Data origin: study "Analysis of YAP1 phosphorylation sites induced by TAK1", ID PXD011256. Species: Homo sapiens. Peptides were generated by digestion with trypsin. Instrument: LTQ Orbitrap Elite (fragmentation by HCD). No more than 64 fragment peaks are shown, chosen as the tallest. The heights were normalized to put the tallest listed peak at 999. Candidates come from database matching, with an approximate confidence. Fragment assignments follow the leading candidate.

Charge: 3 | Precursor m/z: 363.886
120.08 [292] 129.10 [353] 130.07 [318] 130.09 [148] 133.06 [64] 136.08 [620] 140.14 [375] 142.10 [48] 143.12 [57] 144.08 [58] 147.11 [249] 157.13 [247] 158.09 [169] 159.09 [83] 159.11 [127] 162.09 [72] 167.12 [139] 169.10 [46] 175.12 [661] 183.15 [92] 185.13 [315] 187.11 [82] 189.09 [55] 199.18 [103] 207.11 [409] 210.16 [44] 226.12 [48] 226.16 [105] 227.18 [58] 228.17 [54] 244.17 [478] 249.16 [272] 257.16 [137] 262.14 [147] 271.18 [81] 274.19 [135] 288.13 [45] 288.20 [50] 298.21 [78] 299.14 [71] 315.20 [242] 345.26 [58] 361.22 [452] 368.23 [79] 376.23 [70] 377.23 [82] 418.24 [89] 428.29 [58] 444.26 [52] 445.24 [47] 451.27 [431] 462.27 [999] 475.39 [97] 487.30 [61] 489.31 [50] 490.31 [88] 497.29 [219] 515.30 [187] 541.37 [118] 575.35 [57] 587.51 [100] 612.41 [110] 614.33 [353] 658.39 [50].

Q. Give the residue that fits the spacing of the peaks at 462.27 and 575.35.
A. Subtraction gives 113.08, which matches the residue mass of leucine or isoleucine (L/I) (113.08).

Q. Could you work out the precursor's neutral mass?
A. Take the m/z, subtract 1.00728, multiply what remains by 3, and you get 1088.636 Da.

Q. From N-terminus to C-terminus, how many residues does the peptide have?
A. A total of 9 residues.

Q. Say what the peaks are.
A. 462.27 = y4; 175.12 = y1; 361.22 = y3; 497.29 = b4-18; 515.30 = b4; 158.09 = y1-17; 257.16 = y2-17; 274.19 = y2; 159.09 = immonium W; 487.30 = a4; 575.35 = y5; 228.17 = b2; 444.26 = y4-18; 658.39 = y6-18; 445.24 = y4-17; 210.16 = b2-18

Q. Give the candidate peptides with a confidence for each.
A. KVWTITSVR
Probability: 0.99
Competing matches: -